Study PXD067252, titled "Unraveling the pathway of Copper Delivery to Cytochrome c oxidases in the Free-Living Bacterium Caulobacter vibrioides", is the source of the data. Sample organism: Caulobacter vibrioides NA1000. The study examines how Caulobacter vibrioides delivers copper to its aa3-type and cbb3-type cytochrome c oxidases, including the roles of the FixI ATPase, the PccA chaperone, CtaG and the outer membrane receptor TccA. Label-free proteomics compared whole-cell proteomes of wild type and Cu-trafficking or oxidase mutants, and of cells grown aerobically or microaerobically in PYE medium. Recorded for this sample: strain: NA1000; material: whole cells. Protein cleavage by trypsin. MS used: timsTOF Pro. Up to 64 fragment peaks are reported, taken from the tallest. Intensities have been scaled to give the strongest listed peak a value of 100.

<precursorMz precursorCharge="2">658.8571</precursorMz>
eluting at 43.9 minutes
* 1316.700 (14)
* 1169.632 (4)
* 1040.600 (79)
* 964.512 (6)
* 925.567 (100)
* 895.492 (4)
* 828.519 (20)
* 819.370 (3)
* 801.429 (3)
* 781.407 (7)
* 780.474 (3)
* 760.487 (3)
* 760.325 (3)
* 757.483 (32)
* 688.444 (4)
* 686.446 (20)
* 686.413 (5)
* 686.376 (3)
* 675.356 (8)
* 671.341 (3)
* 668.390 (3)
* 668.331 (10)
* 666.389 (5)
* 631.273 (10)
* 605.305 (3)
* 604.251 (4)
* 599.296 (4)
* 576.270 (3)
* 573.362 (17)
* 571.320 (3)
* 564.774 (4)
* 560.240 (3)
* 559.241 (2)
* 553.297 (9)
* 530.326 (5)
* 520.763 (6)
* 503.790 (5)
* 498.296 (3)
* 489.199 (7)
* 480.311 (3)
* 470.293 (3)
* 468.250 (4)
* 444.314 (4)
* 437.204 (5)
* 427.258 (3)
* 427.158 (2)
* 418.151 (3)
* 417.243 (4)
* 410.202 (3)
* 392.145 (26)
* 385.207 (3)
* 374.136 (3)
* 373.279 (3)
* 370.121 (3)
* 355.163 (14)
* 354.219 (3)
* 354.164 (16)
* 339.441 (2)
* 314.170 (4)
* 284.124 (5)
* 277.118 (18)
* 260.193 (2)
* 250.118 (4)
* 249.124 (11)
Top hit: FEDPAALEALLK (very strong, 99%)
PTMs: none; Molecular formula: C61H97N13O19; Theoretical neutral mass: 1315.7024 Da; Matched intensity: 68%; Bonds covered: 10 of 11; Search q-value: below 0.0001; Taxon: Caulobacter vibrioides
Fragment annotation: a(2)+ = 249.12, y(2)+ = 260.19, b(2)+ = 277.12, DPA internal = 284.12, ALE internal = 314.17, DPAA internal = 355.16, y(3)+ = 373.28, b(3)-H2O+ = 374.14, AALE internal = 385.21, b(3)+ = 392.15, LEAL internal = 427.26, y(4)+ = 444.31, b(4)+ = 489.20, PAALEA internal = 553.30, b(5)+ = 560.24, y(5)+ = 573.36, b(6)+ = 631.27, y(6)+ = 686.45, y(7)+ = 757.48, y(8)+ = 828.52, y(9)+ = 925.57, y(10)+ = 1040.60, y(11)+ = 1169.63